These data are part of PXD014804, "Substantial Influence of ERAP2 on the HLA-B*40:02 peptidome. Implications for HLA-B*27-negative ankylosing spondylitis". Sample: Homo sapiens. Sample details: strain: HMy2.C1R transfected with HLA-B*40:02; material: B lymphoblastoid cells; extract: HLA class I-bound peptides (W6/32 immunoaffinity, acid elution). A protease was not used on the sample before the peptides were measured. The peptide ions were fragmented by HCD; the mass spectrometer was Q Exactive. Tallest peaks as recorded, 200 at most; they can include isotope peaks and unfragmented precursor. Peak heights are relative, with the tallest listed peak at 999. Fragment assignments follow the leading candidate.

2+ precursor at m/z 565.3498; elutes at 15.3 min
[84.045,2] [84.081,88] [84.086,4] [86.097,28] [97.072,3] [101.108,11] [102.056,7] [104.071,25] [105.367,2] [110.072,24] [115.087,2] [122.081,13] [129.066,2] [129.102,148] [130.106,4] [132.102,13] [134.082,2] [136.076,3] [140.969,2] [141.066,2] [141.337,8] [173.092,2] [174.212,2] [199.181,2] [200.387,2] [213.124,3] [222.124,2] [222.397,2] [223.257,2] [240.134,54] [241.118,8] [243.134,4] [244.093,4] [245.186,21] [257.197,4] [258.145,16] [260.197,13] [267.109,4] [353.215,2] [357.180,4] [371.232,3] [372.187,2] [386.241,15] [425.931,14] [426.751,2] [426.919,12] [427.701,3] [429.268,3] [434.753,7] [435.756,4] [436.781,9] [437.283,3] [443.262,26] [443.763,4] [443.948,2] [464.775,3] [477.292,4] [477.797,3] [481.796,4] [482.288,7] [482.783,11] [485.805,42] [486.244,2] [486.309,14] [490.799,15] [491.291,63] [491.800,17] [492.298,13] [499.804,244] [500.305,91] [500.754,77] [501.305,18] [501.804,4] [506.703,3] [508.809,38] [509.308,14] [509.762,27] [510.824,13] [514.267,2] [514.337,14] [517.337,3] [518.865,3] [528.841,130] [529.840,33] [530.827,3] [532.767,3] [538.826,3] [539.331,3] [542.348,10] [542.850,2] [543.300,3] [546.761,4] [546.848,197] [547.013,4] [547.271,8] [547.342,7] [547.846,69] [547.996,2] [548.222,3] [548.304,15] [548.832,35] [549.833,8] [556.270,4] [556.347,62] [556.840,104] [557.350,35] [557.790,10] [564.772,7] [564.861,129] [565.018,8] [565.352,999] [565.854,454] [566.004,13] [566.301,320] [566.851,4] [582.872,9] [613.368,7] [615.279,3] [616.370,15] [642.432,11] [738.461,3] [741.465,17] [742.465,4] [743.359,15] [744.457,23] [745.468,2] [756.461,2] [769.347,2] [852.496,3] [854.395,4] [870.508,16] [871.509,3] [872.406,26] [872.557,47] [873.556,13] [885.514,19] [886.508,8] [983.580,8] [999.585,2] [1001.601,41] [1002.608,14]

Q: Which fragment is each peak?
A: 84.045 E-H2O immonium | 84.081 K-NH3 immonium | 86.097 L/I immonium | 101.108 a1 | 102.056 E immonium | 132.102 y1 | 240.134 b2-H2O | 241.118 b2-NH3 | 243.134 int. EL | 244.093 int. NE | 245.186 y2 | 257.197 int. KK | 258.145 b2 | 357.180 int. NEL | 372.187 int. KNE | 386.241 b3 | 434.753 b7-NH3^2 | 436.781 y7^2 | 437.283 y7^2 iso1 | 443.262 b7^2 | 443.763 b7^2 iso1 | 490.799 b8-H2O^2 | 491.291 b8-NH3^2 | 499.804 b8^2 | 500.305 b8^2 iso1 | 514.337 b4 | 556.347 p-H2O^2 | 556.840 p-NH3^2 | 565.352 p^2 | 565.854 p^2 iso1 | 616.370 y5 | 642.432 b5 | 738.461 b6-H2O | 744.457 y6 | 872.557 y7 | 873.556 y7 iso1 | 885.514 b7 | 1001.601 y8 | 1002.608 y8 iso1

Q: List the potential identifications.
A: KEKKKNELL (confidence 99%)

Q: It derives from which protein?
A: Deoxynucleotidyltransferase terminal-interacting protein 2 (DNTTIP2, Q5QJE6), residues 596 to 604.

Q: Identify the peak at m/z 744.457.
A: At m/z 744.457 the ion is y6, which denotes the last 6 residues (KKNELL), charge 1+.

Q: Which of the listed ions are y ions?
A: y1, y2, y5, y6, y7 and y8.

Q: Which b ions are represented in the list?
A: b2, b3, b4, b5, b7 and b8.